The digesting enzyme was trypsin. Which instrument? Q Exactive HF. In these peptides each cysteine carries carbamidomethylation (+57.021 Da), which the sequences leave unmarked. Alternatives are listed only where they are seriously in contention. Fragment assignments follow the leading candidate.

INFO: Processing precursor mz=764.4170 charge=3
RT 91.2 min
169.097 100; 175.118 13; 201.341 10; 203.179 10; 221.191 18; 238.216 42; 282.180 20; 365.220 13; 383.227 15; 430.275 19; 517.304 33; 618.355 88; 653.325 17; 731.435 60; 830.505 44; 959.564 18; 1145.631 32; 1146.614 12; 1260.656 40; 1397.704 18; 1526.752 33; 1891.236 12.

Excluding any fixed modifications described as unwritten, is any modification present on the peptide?
The answer is no.

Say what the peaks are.
y1 = 175.12 | y4 = 430.28 | y5 = 517.30 | y6 = 618.36 | y7 = 731.44 | y8 = 830.51 | y9 = 959.56 | y10 = 1145.63 | y11 = 1260.66 | y12 = 1397.70 | y13 = 1526.75 | b11 = 1146.61 | PA internal = 169.10 | PAL internal = 282.18 | PALT internal = 383.23

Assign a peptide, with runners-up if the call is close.
- GVPALTIIEHDWEVITSGVVR (near certain)

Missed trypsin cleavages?
No site was missed.